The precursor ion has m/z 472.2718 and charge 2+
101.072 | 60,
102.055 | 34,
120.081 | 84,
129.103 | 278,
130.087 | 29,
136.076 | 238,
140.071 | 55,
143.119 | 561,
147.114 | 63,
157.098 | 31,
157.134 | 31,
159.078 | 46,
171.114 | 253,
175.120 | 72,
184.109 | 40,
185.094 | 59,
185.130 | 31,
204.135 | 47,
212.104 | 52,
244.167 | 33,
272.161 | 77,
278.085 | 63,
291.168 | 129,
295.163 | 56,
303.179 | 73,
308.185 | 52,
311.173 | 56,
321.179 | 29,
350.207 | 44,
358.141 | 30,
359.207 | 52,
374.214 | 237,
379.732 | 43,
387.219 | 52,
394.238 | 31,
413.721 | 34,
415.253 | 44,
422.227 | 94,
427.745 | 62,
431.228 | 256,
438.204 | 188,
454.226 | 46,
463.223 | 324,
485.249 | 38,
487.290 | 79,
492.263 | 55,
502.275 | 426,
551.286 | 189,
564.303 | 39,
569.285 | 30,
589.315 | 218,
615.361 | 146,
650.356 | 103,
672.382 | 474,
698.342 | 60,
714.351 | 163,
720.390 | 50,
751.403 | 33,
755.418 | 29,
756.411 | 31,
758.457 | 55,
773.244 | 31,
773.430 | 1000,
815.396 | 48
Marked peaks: 101.07 [imm. Q], 143.12 [a2], 159.08 [int TG], 171.11 [b2], 175.12 [y1], 244.17 [a3], 272.16 [b3], 303.18 [y3], 308.19 [y6++], 311.17 [b4-H2O], 374.21 [y4], 387.22 [y8++], 427.75 [y9-H2O++], 485.25 [y5-NH3], 502.28 [y5], 615.36 [y6], 672.38 [y7], 755.42 [y8-H2O], 756.41 [y8-NH3], 773.43 [y8]
First choice: AVTGIQAGAR
Confidence: secure, 99%
Close rivals: nothing close
Precursor error: +4.6 ppm; Share of listed intensity explained: 51%; Cleavages seen: 7 of 9; From protein: Methyl-accepting chemotaxis protein (C3Y92_00820, A0A4P6HLA5); Location: 481-490; Residues the ladder does not order: A1-V2, G8-A9
Likely also present: QTYLM(+15.99)SGK, 2+, precursor 472.23. Ions: 147.11 [y1], 204.14 [y2], 291.17 [y3], 438.20 [y4], 551.29 [y5], 714.35 [y6], 815.40 [y7]

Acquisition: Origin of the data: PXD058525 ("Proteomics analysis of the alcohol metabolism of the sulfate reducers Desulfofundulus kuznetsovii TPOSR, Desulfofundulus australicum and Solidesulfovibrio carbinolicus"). The sample: material: cells; genotype: wild type; treatment: electron donor: methanol; dose: 20 mM; medium: sulfate basal medium with cobalt and vitamin B12; time: mid-exponential phase. Digested with trypsin. Note that the data were acquired on Orbitrap Exploris 480 with HCD fragmentation.